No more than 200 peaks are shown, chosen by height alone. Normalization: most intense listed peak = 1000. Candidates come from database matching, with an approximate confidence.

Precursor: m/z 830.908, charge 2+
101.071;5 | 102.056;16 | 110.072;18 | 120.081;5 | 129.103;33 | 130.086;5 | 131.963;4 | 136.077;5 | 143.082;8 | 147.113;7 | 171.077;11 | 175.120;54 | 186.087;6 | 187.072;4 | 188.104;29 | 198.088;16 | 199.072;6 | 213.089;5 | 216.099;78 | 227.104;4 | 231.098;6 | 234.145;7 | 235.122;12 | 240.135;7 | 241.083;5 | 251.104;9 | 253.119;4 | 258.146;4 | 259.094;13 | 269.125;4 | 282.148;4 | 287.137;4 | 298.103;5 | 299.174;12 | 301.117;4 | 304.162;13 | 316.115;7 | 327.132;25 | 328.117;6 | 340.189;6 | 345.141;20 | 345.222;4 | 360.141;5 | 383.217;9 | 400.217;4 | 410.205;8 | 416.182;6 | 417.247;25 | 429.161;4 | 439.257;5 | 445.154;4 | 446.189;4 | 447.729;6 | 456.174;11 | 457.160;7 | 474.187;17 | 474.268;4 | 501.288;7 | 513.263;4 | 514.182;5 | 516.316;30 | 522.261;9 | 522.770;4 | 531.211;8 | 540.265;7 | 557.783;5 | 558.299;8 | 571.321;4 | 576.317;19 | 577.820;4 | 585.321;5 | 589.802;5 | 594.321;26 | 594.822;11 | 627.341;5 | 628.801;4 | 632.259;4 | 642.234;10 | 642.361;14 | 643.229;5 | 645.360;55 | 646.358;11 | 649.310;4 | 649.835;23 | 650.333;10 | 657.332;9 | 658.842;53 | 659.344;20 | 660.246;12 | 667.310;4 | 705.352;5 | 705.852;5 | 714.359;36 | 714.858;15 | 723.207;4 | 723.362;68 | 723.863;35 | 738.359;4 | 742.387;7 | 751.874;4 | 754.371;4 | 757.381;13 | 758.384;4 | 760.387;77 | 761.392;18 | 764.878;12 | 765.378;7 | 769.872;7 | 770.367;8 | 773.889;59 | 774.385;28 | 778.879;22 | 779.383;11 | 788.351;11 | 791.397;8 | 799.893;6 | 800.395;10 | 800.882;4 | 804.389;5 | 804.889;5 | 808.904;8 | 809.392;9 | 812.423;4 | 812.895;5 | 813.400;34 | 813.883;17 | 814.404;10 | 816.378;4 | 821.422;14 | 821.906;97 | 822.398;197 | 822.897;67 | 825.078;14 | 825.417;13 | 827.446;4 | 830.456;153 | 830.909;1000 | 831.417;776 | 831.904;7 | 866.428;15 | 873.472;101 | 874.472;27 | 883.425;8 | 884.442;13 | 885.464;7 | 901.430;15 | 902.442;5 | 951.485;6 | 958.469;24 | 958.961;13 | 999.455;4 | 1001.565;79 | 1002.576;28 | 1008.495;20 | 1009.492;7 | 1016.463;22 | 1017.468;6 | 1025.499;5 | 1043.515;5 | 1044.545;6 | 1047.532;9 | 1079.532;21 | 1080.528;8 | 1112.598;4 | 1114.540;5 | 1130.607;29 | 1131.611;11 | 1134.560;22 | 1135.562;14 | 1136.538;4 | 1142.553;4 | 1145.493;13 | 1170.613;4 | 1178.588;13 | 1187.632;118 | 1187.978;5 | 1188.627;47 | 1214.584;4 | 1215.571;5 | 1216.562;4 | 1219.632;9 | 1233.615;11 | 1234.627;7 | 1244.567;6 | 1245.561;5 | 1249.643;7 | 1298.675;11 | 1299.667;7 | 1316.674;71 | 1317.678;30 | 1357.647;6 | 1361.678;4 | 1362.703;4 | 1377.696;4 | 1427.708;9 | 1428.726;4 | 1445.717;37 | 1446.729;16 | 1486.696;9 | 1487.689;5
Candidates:
- NTEEGEKLDEVLER (confidence 0.99)
Elemental formula: C68H113N19O29
Calculated monoisotopic mass: 1659.7952 Da
Bond coverage: 13 of 13
From protein: Elongation factor G (fusA-2, Q72B39)
Species: Nitratidesulfovibrio vulgaris
Neutral mass: 1659.801 Da
Residues the ladder does not order: none
Assignments: imm(E) = 102.056, y1 = 175.120, int. EG = 187.072, a2 = 188.104, b2-H2O = 198.088, b2-NH3 = 199.072, int. TE-H2O = 213.089, b2 = 216.099, int. TE = 231.098, int. EK-H2O = 240.135, int. EE-H2O = 241.083, int. EK = 258.146, int. EE = 259.094, y2-NH3 = 287.137, int. EEG-H2O = 298.103, y2 = 304.162, int. EEG = 316.115, b3-H2O = 327.132, b3-NH3 = 328.117, b3 = 345.141, int. TEE = 360.141, y3-NH3 = 400.217, y3 = 417.247, a4 = 446.189, b4-H2O = 456.174, b4-NH3 = 457.160, b4 = 474.187, y8++ = 501.288, b5-NH3 = 514.182, y4 = 516.316, b5 = 531.211, y10-H2O++ = 585.321, y10++ = 594.321, y10++ isotope = 594.822, y5-H2O = 627.341, a6 = 632.259, b6-H2O = 642.234, b6-NH3 = 643.229, y5 = 645.360, y5 isotope = 646.358, y11-H2O++ = 649.835, y11-H2O++ isotope = 650.333, y11++ = 658.842, y11++ isotope = 659.344, b6 = 660.246, y12-H2O++ = 714.359, y12-H2O++ isotope = 714.858, y12++ = 723.362, y12++ isotope = 723.863, y6 = 760.387, y6 isotope = 761.392, y13-H2O++ = 764.878, y13-H2O++ isotope = 765.378, y13++ = 773.889, y13++ isotope = 774.385, b7 = 788.351, prec-H2O++ = 821.906, prec-NH3++ = 822.398, prec-NH3++ isotope = 822.897, prec++ = 830.909, prec++ isotope = 831.417, y7 = 873.472, y7 isotope = 874.472, b8-H2O = 883.425, b8 = 901.430, y8 = 1001.565, y8 isotope = 1002.576, b9 = 1016.463, b9 isotope = 1017.468, y9-H2O = 1112.598, y9 = 1130.607, y9 isotope = 1131.611, b10 = 1145.493, y10-NH3 = 1170.613, y10 = 1187.632, y10 isotope = 1188.627, b11 = 1244.567, b11 isotope = 1245.561, y11-H2O = 1298.675, y11 = 1316.674, y11 isotope = 1317.678, b12 = 1357.647, y12-H2O = 1427.708, y12 = 1445.717, y12 isotope = 1446.729, b13 = 1486.696, b13 isotope = 1487.689
Likely also present: QGLQVSYATTLDHAR, 2+, precursor 830.43. Ions: b2 = 186.087, b3 = 299.174, y3 = 383.217, y9 = 1047.532, y10 = 1134.560, y12 = 1361.678

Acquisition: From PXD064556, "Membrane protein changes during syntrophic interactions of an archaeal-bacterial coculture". Species in the dataset: Nitratidesulfovibrio vulgaris str. Hildenborough and Methanococcus maripaludis S2. Experimental condition: material: whole cells; medium: CCMA medium, anaerobic, 37 °C; time: stationary phase. The digest was prepared with trypsin. Fragment spectra were generated by HCD and measured on Orbitrap Exploris 480.